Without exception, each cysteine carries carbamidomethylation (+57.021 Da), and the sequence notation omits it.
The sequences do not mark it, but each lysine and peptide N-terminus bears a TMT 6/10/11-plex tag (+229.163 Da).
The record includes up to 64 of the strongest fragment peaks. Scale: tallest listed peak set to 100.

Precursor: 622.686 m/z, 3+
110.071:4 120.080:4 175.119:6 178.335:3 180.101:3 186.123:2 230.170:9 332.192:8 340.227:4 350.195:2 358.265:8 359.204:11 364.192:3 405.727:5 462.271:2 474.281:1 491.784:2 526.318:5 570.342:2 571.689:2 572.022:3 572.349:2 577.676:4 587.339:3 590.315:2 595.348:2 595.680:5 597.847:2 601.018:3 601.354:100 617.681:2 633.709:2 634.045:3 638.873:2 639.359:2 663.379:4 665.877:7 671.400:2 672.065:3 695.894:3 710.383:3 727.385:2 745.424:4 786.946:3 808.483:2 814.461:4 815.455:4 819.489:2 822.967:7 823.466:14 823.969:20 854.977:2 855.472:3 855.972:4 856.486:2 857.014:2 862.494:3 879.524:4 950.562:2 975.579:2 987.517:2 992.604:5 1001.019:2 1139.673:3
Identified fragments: immonium H = 110.07, immonium F = 120.08, y1 = 175.12, tag ion = 230.17, y3++ = 340.23, b4++ = 364.19, b3-CH4SO = 526.32, y7++ = 570.34, b3 = 590.32, precursor-CH4SO+++ = 601.35, y8++ = 638.87, b4-CH4SO = 663.38, y9++ = 695.89, b4 = 727.39, y10++ = 745.42, y4 = 808.48, y5-NH3 = 862.49, y5 = 879.52, y6-NH3 = 975.58, b6 = 987.52, y6 = 992.60, y7 = 1139.67
Candidate: M(+15.99)VNHFIAEFKR - high, 99%
PTMs: oxidation on M1 | Chemical formula: C80[13C]8H138N20[15N]2O20S | Calculated monoisotopic mass: 1865.0388 Da | Share of listed intensity explained: 51% | Bonds covered: 9 of 10 | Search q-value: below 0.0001 | From protein: Heat shock cognate 71 kDa protein (HSPA8, P11142) | Order not shown by the fragments: F9-K10

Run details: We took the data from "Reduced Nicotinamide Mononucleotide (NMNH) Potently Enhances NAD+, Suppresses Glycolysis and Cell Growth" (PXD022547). The sample was obtained from Homo sapiens. Recorded for this sample: material: cultured cells. The digesting enzyme was trypsin. Note that the data were acquired on Orbitrap Fusion Lumos with HCD fragmentation.